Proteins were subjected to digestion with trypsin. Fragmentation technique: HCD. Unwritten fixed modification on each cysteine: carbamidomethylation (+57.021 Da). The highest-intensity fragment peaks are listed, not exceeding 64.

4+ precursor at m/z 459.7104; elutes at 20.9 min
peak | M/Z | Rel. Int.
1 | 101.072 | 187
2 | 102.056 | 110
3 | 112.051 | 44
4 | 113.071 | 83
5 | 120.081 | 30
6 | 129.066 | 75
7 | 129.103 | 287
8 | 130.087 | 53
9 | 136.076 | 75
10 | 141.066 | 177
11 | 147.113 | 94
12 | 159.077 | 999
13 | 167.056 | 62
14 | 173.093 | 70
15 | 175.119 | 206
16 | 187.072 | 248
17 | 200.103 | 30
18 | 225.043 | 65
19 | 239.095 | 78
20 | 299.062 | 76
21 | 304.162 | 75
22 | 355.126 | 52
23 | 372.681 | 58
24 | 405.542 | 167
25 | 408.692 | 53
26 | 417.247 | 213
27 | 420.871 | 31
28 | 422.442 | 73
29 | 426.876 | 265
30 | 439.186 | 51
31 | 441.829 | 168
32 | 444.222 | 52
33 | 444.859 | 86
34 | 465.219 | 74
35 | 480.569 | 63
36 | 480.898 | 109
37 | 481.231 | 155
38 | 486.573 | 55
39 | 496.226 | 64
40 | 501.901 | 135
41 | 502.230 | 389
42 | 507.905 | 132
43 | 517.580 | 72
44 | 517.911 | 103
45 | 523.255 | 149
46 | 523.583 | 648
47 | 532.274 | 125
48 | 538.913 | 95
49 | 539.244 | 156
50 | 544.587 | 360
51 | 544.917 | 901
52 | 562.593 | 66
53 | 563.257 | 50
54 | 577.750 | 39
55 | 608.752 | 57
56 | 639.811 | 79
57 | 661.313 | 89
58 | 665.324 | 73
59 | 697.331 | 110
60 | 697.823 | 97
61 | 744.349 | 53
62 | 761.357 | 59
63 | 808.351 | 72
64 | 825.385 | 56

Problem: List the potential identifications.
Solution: DAQQDARDKM[Oxidation]EDIER
Estimated confidence: 99%

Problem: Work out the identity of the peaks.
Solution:
  175.119 y(1)
  304.162 y(2)
  417.247 y(3)
  532.274 y(4)
  661.313 y(5)
  808.351 y(6)
  639.811 y(10)++
  426.876 y(10)+++
  697.331 y(11)++
  465.219 y(11)+++
  761.357 y(12)++
  507.905 y(12)+++
  825.385 y(13)++
  187.072 b(2)
  744.349 y(6)-CH4SO
  665.324 y(11)-CH4SO++
  159.077 a(2)
  101.072 imm(Q)
  102.056 imm(E)